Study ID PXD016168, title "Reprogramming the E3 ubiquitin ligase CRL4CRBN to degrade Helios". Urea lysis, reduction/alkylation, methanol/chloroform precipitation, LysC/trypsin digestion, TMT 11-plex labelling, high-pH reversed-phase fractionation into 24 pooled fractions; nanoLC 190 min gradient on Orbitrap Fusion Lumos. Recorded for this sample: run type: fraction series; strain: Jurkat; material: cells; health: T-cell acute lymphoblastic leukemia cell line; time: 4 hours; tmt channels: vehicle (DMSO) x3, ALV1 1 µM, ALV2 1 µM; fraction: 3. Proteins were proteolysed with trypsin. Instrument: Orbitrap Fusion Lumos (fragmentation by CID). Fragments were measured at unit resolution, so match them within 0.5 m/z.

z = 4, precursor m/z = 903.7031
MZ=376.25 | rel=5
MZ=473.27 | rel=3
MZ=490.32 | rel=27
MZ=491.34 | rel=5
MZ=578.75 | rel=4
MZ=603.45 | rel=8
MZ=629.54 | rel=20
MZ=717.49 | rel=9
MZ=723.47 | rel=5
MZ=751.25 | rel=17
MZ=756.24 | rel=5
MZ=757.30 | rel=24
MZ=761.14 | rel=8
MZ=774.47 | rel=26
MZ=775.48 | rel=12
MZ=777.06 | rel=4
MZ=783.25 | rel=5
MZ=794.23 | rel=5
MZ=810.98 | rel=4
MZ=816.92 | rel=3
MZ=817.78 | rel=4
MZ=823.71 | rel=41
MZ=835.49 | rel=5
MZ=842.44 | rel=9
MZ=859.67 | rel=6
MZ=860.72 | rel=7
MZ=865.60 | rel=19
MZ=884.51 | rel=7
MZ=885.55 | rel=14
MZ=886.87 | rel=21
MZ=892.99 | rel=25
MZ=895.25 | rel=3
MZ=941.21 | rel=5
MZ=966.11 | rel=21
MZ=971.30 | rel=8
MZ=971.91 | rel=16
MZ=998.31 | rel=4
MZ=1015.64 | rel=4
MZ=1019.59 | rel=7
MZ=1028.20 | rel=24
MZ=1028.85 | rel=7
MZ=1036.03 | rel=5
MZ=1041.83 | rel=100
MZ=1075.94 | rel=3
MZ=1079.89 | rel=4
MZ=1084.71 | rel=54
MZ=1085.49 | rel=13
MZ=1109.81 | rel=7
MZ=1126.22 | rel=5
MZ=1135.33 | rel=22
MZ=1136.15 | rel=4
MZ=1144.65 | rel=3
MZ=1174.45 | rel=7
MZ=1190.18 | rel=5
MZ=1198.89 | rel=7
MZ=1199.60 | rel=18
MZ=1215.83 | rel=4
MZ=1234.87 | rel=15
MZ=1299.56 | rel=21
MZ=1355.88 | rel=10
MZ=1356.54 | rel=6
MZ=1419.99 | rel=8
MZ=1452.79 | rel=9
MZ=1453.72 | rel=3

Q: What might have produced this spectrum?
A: [TMT6plex]-NSC[Carbamidomethyl]ISEEERDAYEELLTQAEIQGNINK[TMT6plex], 0.99

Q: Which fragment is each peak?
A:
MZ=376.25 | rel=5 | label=y1
MZ=473.27 | rel=3 | label=y2-NH3
MZ=490.32 | rel=27 | label=y2
MZ=491.34 | rel=5 | label=y2 M+1
MZ=578.75 | rel=4 | label=?
MZ=603.45 | rel=8 | label=y3
MZ=629.54 | rel=20 | label=?
MZ=717.49 | rel=9 | label=y4
MZ=723.47 | rel=5 | label=?
MZ=751.25 | rel=17 | label=?
MZ=756.24 | rel=5 | label=?
MZ=757.30 | rel=24 | label=?
MZ=761.14 | rel=8 | label=?
MZ=774.47 | rel=26 | label=y5
MZ=775.48 | rel=12 | label=y5 M+1
MZ=777.06 | rel=4 | label=?
MZ=783.25 | rel=5 | label=?
MZ=794.23 | rel=5 | label=?
MZ=810.98 | rel=4 | label=?
MZ=816.92 | rel=3 | label=?
MZ=817.78 | rel=4 | label=?
MZ=823.71 | rel=41 | label=?
MZ=835.49 | rel=5 | label=?
MZ=842.44 | rel=9 | label=b12++
MZ=859.67 | rel=6 | label=?
MZ=860.72 | rel=7 | label=?
MZ=865.60 | rel=19 | label=?
MZ=884.51 | rel=7 | label=y6-H2O
MZ=885.55 | rel=14 | label=y6-NH3
MZ=886.87 | rel=21 | label=?
MZ=892.99 | rel=25 | label=?
MZ=895.25 | rel=3 | label=?
MZ=941.21 | rel=5 | label=?
MZ=966.11 | rel=21 | label=?
MZ=971.30 | rel=8 | label=?
MZ=971.91 | rel=16 | label=b14++
MZ=998.31 | rel=4 | label=?
MZ=1015.64 | rel=4 | label=y7
MZ=1019.59 | rel=7 | label=?
MZ=1028.20 | rel=24 | label=b15++
MZ=1028.85 | rel=7 | label=?
MZ=1036.03 | rel=5 | label=?
MZ=1041.83 | rel=100 | label=?
MZ=1075.94 | rel=3 | label=?
MZ=1079.89 | rel=4 | label=?
MZ=1084.71 | rel=54 | label=b16++
MZ=1085.49 | rel=13 | label=?
MZ=1109.81 | rel=7 | label=?
MZ=1126.22 | rel=5 | label=?
MZ=1135.33 | rel=22 | label=b17++
MZ=1136.15 | rel=4 | label=?
MZ=1144.65 | rel=3 | label=y8
MZ=1174.45 | rel=7 | label=?
MZ=1190.18 | rel=5 | label=?
MZ=1198.89 | rel=7 | label=?
MZ=1199.60 | rel=18 | label=?
MZ=1215.83 | rel=4 | label=y9
MZ=1234.87 | rel=15 | label=b19++
MZ=1299.56 | rel=21 | label=b20++
MZ=1355.88 | rel=10 | label=b21++
MZ=1356.54 | rel=6 | label=?
MZ=1419.99 | rel=8 | label=b22++
MZ=1452.79 | rel=9 | label=?
MZ=1453.72 | rel=3 | label=?

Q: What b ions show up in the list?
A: b12, b14, b15, b16, b17, b19, b20, b21 and b22.

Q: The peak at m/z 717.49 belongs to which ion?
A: The signal at m/z 717.49 is annotated y4: the last 4 residues (NINK), charge 1+.

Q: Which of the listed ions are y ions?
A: y1, y2, y3, y4, y5, y7, y8 and y9.

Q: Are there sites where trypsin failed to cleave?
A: Total missed: 1 (after R9).